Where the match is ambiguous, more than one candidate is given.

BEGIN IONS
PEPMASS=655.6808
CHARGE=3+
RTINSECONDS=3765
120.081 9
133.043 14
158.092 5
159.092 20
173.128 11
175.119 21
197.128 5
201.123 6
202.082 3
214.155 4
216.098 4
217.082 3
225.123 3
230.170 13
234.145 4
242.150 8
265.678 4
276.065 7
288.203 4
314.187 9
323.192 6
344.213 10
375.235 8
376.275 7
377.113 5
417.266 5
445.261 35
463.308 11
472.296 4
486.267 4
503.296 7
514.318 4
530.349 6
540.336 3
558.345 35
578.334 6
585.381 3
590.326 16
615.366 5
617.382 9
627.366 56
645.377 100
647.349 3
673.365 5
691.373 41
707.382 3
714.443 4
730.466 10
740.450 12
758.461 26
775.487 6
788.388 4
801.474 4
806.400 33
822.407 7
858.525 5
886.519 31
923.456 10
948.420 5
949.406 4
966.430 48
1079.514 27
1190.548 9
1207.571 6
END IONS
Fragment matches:
- 175.12: y1
- 288.20: y2
- 375.24: y3
- 503.30: y4
- 590.33: y5
- 691.37: y6
- 806.40: y7
- 966.43: y8
- 1079.51: y9
- 1207.57: y10
- 344.21: b1
- 445.26: b2
- 558.35: b3
- 645.38: b4
- 758.46: b5
- 886.52: b6
- 158.09: y1-NH3
- 486.27: y4-NH3
- 673.37: y6-H2O
- 788.39: y7-H2O
- 948.42: y8-H2O
- 949.41: y8-NH3
- 1190.55: y10-NH3
- 540.34: b3-H2O
- 627.37: b4-H2O
- 740.45: b5-H2O
- 417.27: a2
- 530.35: a3
- 617.38: a4
- 730.47: a5
- 858.53: a6
- 173.13: int. LS-CO
- 201.12: int. LS
- 214.16: int. IQ-CO
- 216.10: int. SQ
- 217.08: int. DT
- 242.15: int. IQ
- 276.07: int. C[Carbamidomethyl]D
- 377.11: int. C[Carbamidomethyl]DT
- 133.04: immonium C(cam)
- 230.17: intact tag
Assignment: [TMT6plex]-NTLSIQLC[Carbamidomethyl]DTSQSLR
Probability: 99%
Other contenders: none found
Calculated mass: 1964.0200 Da
Precursor mass error: +0.3 ppm
Share of listed intensity explained: 83%
Bond coverage: 14 of 14
Protein match: Golgin subfamily B member 1 (GOLGB1, Q14789)
Protein positions: 3063-3077
Organism: Homo sapiens
Order taken from the database: none

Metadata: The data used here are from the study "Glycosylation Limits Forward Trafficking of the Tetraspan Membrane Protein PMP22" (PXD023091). Source species: Homo sapiens. The sample: strain: HEK293; material: cell lysate; treatment: anti-myc co-immunoprecipitation (PMP22 bait); extract: anti-myc immunoprecipitate; method: TMT 6-plex, MudPIT LC-MS/MS. The enzyme used for digestion was trypsin. The fragments were produced by HCD.